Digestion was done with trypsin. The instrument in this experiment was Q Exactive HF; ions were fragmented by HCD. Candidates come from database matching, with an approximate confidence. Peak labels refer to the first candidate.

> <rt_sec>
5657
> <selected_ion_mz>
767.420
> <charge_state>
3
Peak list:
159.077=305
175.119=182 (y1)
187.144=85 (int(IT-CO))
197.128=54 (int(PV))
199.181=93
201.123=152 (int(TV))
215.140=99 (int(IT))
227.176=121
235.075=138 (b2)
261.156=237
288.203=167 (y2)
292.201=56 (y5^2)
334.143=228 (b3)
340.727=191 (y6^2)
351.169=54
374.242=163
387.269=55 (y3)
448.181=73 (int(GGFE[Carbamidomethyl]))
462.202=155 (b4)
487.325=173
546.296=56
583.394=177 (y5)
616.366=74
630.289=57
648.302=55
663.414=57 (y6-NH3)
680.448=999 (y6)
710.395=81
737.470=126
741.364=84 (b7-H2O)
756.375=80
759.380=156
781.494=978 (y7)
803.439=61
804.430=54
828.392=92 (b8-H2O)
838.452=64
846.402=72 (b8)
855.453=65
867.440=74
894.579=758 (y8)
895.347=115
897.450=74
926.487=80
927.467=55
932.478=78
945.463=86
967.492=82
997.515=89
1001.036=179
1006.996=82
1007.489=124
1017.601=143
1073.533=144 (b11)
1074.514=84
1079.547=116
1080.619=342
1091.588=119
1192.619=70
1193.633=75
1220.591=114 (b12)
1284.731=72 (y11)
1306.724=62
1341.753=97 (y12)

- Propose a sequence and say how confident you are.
  - M[Oxidation]SVQPTVSLGGFE[Carbamidomethyl]ITPPVVLR: strong

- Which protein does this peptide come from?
  Nucleophosmin (NPM1, P06748), residues 81 to 101.

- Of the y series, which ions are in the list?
  y1, y2, y3, y5, y6, y7, y8, y11 and y12.